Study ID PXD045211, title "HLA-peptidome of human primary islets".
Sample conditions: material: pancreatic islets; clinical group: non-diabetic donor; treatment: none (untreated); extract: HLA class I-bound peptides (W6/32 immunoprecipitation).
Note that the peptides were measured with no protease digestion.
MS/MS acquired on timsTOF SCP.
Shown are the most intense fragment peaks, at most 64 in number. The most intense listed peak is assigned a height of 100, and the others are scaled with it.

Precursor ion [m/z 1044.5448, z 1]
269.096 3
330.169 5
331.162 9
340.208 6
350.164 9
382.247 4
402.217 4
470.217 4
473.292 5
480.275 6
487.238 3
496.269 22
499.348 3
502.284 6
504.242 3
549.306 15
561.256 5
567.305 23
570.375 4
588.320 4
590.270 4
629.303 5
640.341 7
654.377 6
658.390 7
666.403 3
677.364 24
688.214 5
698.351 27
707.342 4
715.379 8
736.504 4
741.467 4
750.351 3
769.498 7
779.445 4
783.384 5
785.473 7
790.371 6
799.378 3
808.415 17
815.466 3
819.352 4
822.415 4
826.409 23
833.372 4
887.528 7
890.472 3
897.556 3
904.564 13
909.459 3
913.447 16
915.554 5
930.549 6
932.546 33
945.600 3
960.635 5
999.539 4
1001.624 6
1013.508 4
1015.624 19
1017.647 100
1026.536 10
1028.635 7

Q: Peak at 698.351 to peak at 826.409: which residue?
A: A residue mass of 128.059, that of glutamine (Q), matches the observed gap of 128.058.

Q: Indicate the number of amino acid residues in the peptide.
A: The peptide is 9 residues long.

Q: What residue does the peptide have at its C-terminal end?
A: L/I = leucine or isoleucine.

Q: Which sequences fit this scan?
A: HVMKAMQSL 99%

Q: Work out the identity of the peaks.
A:
b6: 698.351
y6: 677.364
b5: 567.305
b7: 826.409
b4: 496.269
y7: 808.415
b8: 913.447
b5-H2O: 549.306
precursor-H2O: 1026.536
y7-H2O: 790.371
y8-NH3: 890.472

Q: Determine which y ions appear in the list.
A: y6 and y7.

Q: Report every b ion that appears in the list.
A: b4, b5, b6, b7 and b8.